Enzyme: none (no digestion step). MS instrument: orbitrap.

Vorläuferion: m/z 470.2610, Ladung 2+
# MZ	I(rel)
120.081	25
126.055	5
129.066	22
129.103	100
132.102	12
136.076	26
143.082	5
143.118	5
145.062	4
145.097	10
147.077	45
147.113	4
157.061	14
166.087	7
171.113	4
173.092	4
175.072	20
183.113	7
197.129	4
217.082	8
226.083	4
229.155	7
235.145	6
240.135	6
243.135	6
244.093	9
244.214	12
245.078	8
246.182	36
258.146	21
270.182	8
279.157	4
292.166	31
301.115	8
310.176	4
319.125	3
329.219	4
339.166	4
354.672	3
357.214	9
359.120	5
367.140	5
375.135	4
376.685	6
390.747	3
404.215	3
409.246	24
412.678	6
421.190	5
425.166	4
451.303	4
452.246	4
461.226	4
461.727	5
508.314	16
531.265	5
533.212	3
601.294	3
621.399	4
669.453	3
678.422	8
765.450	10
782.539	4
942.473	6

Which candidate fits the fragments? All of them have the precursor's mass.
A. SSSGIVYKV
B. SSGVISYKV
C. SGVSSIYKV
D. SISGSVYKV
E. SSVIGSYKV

A
How many b and y ions does each candidate match? 8 for A, 4 for B, 3 for C, 3 for D and 4 for E.

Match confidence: confident, 99%
Annotation:
ion	m/z
y2+	246.182
y3+	409.246
y4+	508.314
y5+	621.399
y6+	678.422
y7+	765.450
b2+	175.072
b4+	319.125
y2-NH3+	229.155
b2-H2O+	157.061
b3-H2O+	244.093
b4-H2O+	301.115
a2+	147.077
SGI-H2O internal	240.135
SGI internal	258.146
GIV internal	270.182
SGIV internal	357.214
imm Y	136.076